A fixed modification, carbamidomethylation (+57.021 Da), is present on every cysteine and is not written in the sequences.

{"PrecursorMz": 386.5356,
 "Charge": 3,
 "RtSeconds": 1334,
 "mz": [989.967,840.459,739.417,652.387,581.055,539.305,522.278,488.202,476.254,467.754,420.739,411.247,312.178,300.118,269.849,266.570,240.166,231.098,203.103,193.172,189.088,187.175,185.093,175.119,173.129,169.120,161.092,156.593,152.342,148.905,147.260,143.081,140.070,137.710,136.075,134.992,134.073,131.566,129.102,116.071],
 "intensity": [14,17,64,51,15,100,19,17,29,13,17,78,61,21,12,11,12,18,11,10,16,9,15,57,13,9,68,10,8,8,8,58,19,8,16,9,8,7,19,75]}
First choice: STETSLQVHR, 99%
Mods: none
Formula: C47H80N16O18
Monoisotopic mass: 1156.5836 Da
Bonds covered: 8 of 9
Source protein: Zinc finger protein 574 (ZNF574, Q6ZN55)
Measured neutral mass: 1156.585 Da
Marked peaks: 175.119 -> y1 | 312.178 -> y2 | 156.593 -> y2++ | 411.247 -> y3 | 539.305 -> y4 | 652.387 -> y5 | 739.417 -> y6 | 420.739 -> y7++ | 189.088 -> b2 | 522.278 -> y4-NH3 | 476.254 -> y8-H2O++ | 300.118 -> b3-H2O | 488.202 -> b5-H2O | 161.092 -> a2 | 203.103 -> internal TE-CO | 231.098 -> internal TE

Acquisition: Biological source: Homo sapiens. MS/MS fragmentation: HCD.